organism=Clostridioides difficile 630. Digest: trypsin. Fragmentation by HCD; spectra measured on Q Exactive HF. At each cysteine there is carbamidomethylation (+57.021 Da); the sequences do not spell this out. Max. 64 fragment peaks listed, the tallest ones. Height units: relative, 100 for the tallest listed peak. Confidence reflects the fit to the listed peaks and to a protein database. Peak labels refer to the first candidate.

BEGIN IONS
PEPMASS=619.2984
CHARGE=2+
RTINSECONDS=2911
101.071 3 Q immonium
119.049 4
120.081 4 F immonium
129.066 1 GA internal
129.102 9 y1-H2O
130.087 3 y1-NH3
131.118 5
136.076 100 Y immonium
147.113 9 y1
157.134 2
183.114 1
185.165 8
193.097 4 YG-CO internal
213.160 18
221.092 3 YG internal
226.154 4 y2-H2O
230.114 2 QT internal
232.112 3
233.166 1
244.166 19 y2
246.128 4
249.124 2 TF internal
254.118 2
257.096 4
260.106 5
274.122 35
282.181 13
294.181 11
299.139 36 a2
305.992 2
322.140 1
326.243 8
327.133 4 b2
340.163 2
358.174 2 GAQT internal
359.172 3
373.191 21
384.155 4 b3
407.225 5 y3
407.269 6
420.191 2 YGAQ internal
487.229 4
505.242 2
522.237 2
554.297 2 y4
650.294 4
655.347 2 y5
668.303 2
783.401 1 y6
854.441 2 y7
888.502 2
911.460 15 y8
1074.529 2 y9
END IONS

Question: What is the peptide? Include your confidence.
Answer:
- YYGAQTFYPK (0.99)

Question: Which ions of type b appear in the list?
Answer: b2 and b3.

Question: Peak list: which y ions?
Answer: y1, y2, y3, y4, y5, y6, y7, y8 and y9.

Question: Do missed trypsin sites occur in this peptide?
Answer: Zero.